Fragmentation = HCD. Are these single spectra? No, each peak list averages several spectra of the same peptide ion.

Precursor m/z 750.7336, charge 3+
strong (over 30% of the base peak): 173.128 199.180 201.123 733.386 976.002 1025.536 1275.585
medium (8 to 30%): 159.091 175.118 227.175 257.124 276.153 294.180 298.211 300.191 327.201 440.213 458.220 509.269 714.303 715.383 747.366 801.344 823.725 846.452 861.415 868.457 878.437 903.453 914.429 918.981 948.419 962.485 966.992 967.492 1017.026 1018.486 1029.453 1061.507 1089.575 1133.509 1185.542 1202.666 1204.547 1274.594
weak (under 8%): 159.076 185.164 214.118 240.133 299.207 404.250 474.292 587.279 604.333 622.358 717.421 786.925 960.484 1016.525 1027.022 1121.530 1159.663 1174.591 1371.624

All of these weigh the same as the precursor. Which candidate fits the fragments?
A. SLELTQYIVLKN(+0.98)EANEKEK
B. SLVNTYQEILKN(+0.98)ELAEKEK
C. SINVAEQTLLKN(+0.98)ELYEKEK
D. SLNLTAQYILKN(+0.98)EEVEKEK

B, SLVNTYQEILKN(+0.98)ELAEKEK. Matches (b and y ions) = 4 for A, 13 for B, 5 for C and 4 for D.

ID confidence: 0.99
Assigned peaks:
  276.153 y(2)
  404.250 y(3)
  604.333 y(5)
  846.452 y(7)
  1089.575 y(9)
  1202.666 y(10)
  786.925 y(13)++
  868.457 y(14)++
  918.981 y(15)++
  976.002 y(16)++
  1025.536 y(17)++
  201.123 b(2)
  300.191 b(3)
  966.992 y(16)-H2O++
  967.492 y(16)-NH3++
  1016.525 y(17)-H2O++
  1017.026 y(17)-NH3++
  173.128 a(2)
  199.180 int(IL-CO)
  214.118 int(VN)
  227.175 int(IL)
  327.201 int(LVN)
  458.220 int(AEKE)